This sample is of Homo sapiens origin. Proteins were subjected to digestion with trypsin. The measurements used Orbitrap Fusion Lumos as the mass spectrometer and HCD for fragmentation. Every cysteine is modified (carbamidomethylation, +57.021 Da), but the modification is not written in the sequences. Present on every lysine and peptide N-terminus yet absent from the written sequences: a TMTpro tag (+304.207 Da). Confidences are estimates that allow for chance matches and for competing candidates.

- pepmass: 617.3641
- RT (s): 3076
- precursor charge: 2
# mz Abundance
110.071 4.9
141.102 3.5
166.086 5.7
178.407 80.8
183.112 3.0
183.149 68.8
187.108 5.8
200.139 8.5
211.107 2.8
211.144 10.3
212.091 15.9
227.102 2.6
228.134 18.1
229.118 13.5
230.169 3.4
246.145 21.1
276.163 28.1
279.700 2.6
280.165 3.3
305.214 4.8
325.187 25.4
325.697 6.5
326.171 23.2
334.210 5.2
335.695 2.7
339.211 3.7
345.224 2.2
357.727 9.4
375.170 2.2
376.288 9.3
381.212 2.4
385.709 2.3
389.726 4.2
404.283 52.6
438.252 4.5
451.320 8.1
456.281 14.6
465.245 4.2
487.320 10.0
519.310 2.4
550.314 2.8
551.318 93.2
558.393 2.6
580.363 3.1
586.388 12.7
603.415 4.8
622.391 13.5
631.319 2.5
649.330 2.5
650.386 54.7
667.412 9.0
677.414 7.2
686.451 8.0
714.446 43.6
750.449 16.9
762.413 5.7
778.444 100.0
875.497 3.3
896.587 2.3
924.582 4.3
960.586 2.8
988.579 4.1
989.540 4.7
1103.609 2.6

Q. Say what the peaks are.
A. y_2 +NL at 246.145 | y_4 +PI at 456.281 | b_1 +V at 404.283 | b_2 +M[+15.9949] at 551.318 | b_3 +V at 650.386 | b_4 +Q at 778.444 | b_5 +P at 875.497 | b_6 +I at 988.579 | y_2-H2O at 228.134 | y_2-NH3 at 229.118 | b_2-CH4SO at 487.320 | b_3-CH4SO at 586.388 | b_4-CH4SO at 714.446 | b_6-CH4SO at 924.582 | a_1 at 376.288 | a_3 at 622.391 | a_4 at 750.449 | a_6 at 960.586 | internal PI-CO at 183.149 | internal PI at 211.144 | internal VQP at 325.187 | internal M[+15.9949]VQ at 375.170 | whole tag at 305.214

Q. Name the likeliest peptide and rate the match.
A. {"VM[+15.9949]VQPINL": 0.99}